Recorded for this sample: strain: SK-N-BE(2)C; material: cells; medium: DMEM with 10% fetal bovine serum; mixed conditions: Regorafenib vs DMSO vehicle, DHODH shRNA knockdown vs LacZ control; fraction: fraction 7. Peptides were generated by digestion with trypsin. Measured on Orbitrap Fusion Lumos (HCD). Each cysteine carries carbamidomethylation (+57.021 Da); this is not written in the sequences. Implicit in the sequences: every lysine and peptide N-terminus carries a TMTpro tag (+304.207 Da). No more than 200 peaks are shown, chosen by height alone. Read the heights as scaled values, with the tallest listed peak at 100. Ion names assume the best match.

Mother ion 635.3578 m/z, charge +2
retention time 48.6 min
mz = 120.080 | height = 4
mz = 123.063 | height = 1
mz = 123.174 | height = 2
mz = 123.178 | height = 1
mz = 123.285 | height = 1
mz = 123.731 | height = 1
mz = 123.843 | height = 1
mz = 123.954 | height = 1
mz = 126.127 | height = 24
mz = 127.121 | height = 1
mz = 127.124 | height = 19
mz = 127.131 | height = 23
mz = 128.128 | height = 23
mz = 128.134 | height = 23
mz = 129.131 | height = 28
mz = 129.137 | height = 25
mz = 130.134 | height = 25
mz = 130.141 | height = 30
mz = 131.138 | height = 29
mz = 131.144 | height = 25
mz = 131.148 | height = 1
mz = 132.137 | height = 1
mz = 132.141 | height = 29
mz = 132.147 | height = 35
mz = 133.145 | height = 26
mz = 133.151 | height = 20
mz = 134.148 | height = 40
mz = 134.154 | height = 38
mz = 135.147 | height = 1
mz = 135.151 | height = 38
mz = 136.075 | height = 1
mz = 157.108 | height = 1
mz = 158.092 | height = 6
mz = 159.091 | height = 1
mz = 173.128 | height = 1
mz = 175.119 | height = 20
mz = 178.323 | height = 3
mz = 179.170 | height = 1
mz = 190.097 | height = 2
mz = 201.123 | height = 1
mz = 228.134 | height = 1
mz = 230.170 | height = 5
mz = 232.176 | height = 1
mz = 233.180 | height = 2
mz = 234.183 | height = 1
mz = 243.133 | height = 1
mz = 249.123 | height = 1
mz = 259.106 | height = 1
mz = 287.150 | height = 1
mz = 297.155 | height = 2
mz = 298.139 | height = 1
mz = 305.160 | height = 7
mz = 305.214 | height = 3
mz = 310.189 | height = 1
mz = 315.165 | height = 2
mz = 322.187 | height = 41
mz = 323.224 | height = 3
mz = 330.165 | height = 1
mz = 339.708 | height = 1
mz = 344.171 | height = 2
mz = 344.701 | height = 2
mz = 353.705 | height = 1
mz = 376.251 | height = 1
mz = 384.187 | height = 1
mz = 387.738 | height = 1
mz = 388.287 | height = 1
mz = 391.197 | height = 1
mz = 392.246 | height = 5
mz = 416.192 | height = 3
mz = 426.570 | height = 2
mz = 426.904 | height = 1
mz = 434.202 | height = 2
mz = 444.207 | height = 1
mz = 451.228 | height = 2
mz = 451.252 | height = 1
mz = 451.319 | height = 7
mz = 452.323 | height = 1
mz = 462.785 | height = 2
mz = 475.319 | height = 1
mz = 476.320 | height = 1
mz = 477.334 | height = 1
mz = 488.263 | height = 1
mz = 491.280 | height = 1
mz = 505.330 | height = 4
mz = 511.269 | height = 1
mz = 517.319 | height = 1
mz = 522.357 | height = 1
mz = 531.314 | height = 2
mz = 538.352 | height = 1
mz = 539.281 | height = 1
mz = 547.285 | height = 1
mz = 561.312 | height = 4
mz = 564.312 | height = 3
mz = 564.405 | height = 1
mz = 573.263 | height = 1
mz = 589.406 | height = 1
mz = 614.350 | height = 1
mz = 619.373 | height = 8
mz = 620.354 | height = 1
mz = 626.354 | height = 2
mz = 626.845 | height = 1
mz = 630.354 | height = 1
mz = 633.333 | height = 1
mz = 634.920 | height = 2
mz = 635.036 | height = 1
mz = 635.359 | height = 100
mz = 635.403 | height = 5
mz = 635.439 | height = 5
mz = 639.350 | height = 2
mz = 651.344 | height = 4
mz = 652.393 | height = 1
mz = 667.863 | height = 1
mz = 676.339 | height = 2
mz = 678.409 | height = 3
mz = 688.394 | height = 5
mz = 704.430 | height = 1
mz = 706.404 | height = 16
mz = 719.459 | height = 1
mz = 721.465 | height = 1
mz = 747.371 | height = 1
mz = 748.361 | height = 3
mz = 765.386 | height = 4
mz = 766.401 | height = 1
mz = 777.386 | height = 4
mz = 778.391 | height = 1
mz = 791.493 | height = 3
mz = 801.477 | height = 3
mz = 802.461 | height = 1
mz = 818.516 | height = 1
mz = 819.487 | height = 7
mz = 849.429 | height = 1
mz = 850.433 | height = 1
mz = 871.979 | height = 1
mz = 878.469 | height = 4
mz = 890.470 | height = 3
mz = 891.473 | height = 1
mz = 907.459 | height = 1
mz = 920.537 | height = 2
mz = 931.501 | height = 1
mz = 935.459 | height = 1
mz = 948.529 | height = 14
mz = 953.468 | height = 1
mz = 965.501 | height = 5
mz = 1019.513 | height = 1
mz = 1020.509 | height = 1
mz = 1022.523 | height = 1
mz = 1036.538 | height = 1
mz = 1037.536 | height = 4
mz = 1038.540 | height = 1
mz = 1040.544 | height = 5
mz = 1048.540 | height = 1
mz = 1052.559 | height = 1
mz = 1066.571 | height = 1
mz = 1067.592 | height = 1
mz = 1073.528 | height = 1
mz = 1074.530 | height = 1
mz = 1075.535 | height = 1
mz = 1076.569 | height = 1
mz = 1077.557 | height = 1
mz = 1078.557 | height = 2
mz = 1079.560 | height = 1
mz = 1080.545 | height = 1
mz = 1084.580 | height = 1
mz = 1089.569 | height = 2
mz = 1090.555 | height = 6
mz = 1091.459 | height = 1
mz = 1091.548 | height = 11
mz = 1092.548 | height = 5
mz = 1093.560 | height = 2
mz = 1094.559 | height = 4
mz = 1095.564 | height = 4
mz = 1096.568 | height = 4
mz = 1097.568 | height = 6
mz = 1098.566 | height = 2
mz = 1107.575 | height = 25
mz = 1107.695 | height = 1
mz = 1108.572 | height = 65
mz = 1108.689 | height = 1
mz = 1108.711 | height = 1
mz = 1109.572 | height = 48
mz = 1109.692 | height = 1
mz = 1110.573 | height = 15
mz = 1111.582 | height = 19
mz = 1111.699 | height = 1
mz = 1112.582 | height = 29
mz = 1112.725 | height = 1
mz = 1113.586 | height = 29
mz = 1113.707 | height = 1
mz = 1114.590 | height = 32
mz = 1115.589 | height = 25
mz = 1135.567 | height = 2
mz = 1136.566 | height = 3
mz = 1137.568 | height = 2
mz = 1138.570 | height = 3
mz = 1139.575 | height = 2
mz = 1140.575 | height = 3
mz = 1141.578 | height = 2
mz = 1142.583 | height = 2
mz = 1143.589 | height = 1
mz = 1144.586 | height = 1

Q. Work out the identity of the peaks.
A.
* 175.119 = y1
* 322.187 = y2
* 451.228 = y3
* 564.312 = y4
* 651.344 = y5
* 765.386 = y6
* 878.469 = y7
* 392.246 = b1
* 505.330 = b2
* 619.373 = b3
* 706.404 = b4
* 819.487 = b5
* 948.529 = b6
* 157.108 = y1-H2O
* 158.092 = y1-NH3
* 305.160 = y2-NH3
* 434.202 = y3-NH3
* 547.285 = y4-NH3
* 633.333 = y5-H2O
* 747.371 = y6-H2O
* 748.361 = y6-NH3
* 688.394 = b4-H2O
* 801.477 = b5-H2O
* 802.461 = b5-NH3
* 931.501 = b6-NH3
* 477.334 = a2
* 678.409 = a4
* 791.493 = a5
* 920.537 = a6
* 626.354 = precursor-H2O²⁺
* 626.845 = precursor-NH3²⁺
* 635.359 = precursor²⁺
* 297.155 = internal-LNS-H2O
* 315.165 = internal-LNS
* 330.165 = internal-SIE
* 444.207 = internal-NSIE
* 120.080 = imm. F
* 305.214 = tag ion
* 126.127 = reporter
* 127.121 = reporter
* 127.124 = reporter
* 127.131 = reporter
* 128.128 = reporter
* 128.134 = reporter
* 129.131 = reporter
* 129.137 = reporter
* 130.134 = reporter
* 130.141 = reporter
* 131.138 = reporter
* 131.144 = reporter
* 131.148 = reporter
* 132.137 = reporter
* 132.141 = reporter
* 132.147 = reporter
* 133.145 = reporter
* 133.151 = reporter
* 134.148 = reporter
* 134.154 = reporter
* 135.147 = reporter
* 135.151 = reporter

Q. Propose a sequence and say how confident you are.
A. SLNSIEFR, very high, 99%

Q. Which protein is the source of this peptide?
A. DNA-dependent protein kinase catalytic subunit (PRKDC, P78527), residues 72 to 79.

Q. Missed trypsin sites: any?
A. None were missed.

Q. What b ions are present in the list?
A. b1, b2, b3, b4, b5 and b6.